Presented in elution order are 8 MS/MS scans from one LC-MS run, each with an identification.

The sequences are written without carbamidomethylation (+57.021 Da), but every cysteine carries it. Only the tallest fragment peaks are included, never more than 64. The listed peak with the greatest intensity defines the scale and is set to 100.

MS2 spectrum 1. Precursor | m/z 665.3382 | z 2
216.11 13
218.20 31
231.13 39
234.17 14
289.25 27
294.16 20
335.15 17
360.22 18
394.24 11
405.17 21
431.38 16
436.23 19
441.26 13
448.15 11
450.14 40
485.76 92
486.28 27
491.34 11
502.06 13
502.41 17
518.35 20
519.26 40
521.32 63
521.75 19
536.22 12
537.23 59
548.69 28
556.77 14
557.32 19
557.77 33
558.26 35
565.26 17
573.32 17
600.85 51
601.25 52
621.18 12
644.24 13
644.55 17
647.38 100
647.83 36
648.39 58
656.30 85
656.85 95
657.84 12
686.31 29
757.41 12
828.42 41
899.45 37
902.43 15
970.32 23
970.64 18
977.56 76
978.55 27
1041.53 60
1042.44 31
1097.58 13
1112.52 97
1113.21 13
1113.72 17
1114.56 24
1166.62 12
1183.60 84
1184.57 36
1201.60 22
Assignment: EAAREEAAAAAAAK, 99%
Peak labels: y2+ = 218.20; y3+ = 289.25; y4+ = 360.22; y5+ = 431.38; y6+ = 502.41; y7+ = 573.32; y8+ = 644.55; y10+ = 902.43; y12++ = 565.26; y13++ = 600.85; b5+ = 557.32; b6+ = 686.31; b7+ = 757.41; b8+ = 828.42; b9+ = 899.45; b10++ = 485.76; b11+ = 1041.53; b12+ = 1112.52; b13+ = 1183.60; b13-NH3+ = 1166.62; precursor-H2O++ = 656.30; b11+ 13C = 1042.44; b13+ 13C = 1184.57

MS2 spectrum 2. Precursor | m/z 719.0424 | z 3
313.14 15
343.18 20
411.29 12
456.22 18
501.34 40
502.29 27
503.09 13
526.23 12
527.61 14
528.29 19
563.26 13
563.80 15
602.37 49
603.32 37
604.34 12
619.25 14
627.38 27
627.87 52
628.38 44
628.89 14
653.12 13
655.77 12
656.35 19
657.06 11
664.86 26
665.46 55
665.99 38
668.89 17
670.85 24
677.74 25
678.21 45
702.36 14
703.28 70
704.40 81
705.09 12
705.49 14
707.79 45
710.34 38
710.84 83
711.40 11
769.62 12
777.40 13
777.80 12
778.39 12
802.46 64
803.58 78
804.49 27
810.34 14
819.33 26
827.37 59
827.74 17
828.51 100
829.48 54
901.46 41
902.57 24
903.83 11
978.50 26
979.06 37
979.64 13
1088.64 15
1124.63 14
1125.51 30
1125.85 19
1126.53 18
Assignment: SLTDKGPQPGSGEVVTTPSGLK, 90%
Peak labels: y5+ = 501.34; y6+ = 602.37; y7+ = 703.28; y8+ = 802.46; y9+ = 901.46; y14++ = 664.86; y20++ = 978.50; b8+ = 827.37; b12+ = 1125.51; b12++ = 563.26; b13++ = 627.87; b5-NH3+ = 528.29; b8-NH3+ = 810.34; y16++ or b16++ = 777.40; y9+ 13C = 902.57

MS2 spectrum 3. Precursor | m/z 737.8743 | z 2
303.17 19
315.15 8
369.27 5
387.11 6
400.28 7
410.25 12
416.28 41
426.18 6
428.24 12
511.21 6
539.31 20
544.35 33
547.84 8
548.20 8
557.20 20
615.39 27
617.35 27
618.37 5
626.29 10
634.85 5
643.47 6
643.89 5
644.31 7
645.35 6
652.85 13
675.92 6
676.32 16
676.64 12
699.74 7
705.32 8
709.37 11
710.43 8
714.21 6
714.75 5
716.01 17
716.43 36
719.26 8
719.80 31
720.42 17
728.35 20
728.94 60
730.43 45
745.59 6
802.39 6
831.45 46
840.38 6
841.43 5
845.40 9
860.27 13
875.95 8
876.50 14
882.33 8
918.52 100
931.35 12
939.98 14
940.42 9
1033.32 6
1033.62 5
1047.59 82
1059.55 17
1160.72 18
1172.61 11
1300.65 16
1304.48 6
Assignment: GIGSLESTDAQLQR, 99%
Peak labels: y2+ = 303.17; y3+ = 416.28; y4+ = 544.35; y5+ = 615.39; y6+ = 730.43; y7+ = 831.45; y8+ = 918.52; y9+ = 1047.59; y10+ = 1160.72; y12++ = 652.85; y13++ = 709.37; b4+ = 315.15; b5+ = 428.24; b6+ = 557.20; b7+ = 644.31; b10+ = 931.35; b11+ = 1059.55; b12+ = 1172.61; b13+ = 1300.65; y12-H2O++ = 643.89; b5-H2O+ = 410.25; b6-H2O+ = 539.31; b7-H2O+ = 626.29; a5+ = 400.28; precursor-H2O++ = 728.94

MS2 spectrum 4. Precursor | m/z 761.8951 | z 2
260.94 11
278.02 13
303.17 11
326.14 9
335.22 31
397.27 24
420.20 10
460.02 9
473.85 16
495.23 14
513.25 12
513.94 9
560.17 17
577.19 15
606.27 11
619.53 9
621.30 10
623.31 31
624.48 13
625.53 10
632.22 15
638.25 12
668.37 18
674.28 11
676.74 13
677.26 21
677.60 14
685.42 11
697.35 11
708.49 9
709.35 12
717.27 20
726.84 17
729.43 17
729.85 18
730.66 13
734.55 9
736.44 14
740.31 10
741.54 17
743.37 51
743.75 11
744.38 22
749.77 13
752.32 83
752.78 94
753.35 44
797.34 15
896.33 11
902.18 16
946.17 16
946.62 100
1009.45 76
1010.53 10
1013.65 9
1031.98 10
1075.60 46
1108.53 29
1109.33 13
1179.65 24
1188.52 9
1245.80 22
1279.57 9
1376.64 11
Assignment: NYGIEPIDKFQAK, 99%
Peak labels: y5+ = 621.30; y6+ = 736.44; y8+ = 946.62; y8++ = 473.85; y9+ = 1075.60; y10+ = 1188.52; y11+ = 1245.80; y11++ = 623.31; b2+ = 278.02; b3+ = 335.22; b5+ = 577.19; b6+ = 674.28; b12+ = 1376.64; b5-NH3+ = 560.17; a4+ = 420.20; precursor-H2O++ = 752.78

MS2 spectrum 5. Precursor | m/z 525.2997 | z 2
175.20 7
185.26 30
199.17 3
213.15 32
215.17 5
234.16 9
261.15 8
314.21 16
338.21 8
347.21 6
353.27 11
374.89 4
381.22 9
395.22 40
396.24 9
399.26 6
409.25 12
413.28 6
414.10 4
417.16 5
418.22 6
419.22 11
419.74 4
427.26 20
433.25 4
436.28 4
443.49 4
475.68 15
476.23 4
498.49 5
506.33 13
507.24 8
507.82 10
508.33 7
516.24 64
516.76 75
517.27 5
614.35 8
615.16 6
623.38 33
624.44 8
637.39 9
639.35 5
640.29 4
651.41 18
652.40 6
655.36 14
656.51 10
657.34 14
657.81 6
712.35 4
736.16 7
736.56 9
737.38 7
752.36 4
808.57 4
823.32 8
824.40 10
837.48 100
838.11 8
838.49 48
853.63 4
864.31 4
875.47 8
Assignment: VITLVEGYR, 99%
Peak labels: y1+ = 175.20; y2+ = 338.21; y3+ = 395.22; y5+ = 623.38; y7+ = 837.48; y7++ = 419.22; b2+ = 213.15; b3+ = 314.21; b4+ = 427.26; b6+ = 655.36; b7+ = 712.35; b8+ = 875.47; y4-H2O+ = 506.33; b4-H2O+ = 409.25; b6-H2O+ = 637.39; a2+ = 185.26; a4+ = 399.26; precursor-H2O++ = 516.24; y3+ 13C = 396.24; y5+ 13C = 624.44

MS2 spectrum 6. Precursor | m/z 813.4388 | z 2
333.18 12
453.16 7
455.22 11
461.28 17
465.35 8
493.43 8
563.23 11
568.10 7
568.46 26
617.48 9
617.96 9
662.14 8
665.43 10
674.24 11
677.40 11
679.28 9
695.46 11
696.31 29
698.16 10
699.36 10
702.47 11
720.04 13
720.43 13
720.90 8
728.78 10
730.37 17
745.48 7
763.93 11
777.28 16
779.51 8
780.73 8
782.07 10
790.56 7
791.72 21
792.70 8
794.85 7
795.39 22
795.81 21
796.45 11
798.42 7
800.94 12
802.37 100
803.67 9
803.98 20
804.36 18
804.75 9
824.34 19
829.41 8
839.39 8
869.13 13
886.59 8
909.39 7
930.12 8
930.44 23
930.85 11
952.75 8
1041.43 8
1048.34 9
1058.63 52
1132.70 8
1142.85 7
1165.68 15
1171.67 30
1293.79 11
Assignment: AAAQLLQQPMLQASR, 90%
Peak labels: y3+ = 333.18; y4+ = 461.28; y7+ = 802.37; y8+ = 930.44; y9+ = 1058.63; y10+ = 1171.67; b5+ = 455.22; b6+ = 568.46; b7+ = 696.31; b8+ = 824.34; b11+ = 1165.68; b12+ = 1293.79; y9-NH3+ = 1041.43; precursor-H2O++ = 804.36

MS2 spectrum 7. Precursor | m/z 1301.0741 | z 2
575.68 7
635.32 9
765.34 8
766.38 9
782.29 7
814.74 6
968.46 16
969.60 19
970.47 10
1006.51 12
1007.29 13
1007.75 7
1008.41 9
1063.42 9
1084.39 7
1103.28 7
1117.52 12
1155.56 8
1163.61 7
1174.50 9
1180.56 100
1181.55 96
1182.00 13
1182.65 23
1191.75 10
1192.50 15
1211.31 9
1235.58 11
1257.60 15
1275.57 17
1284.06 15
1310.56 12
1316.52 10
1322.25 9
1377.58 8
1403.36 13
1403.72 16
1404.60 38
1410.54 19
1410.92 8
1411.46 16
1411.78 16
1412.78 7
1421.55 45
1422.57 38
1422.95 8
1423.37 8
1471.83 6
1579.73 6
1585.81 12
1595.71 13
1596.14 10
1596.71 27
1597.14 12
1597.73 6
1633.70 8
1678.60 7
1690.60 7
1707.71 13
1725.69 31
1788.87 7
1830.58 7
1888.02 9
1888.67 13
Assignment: LQLDEDYEGQTEPDGEM[Oxidation]FLVEK, 90%
Peak labels: y5+ = 635.32; y6+ = 782.29; y8+ = 968.46; y10+ = 1180.56; y12+ = 1410.54; y14+ = 1595.71; b8+ = 1006.51; b9+ = 1063.42; b12+ = 1421.55; b14+ = 1633.70; b15+ = 1690.60; y6-NH3+ = 765.34; y15-NH3+ = 1707.71; y21-H2O++ = 1235.58; b10-NH3+ = 1174.50; b11-NH3+ = 1275.57; b12-NH3+ = 1404.60; b12+ 13C = 1422.57

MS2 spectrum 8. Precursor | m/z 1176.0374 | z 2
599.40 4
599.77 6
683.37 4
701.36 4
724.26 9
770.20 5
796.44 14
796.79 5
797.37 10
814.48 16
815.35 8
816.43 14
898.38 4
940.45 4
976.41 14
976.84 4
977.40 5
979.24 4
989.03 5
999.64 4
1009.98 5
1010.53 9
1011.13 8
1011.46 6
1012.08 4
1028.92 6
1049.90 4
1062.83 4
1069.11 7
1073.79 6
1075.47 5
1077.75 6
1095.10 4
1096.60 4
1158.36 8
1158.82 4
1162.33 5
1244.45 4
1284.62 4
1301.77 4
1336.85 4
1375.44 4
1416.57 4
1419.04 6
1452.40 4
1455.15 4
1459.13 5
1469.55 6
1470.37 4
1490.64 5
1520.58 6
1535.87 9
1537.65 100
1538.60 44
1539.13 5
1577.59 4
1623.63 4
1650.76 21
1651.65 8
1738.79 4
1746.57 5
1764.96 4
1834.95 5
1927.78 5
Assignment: NTPFQLLPDSYVCPNCNSPK, 90%
Peak labels: y7+ = 816.43; y8+ = 976.41; y9+ = 1075.47; y13+ = 1537.65; y14+ = 1650.76; b7+ = 814.48; b13+ = 1535.87; y13-NH3+ = 1520.58; b6-H2O+ = 683.37; b7-H2O+ = 796.44; b10-NH3+ = 1096.60; b7+ 13C = 815.35; y13+ 13C = 1538.60; y14+ 13C = 1651.65

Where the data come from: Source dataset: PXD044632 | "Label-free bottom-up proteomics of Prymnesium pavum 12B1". The sample comes from Prymnesium parvum. Recorded for this sample: strain: 12B1; material: lyophilized cell pellet; extract: tryptic peptides (urea/SDS lysate). Proteins were digested with trypsin. The peptide ions were fragmented by CID; the mass spectrometer was Orbitrap Fusion. Fragment m/z values are accurate only to about 0.5.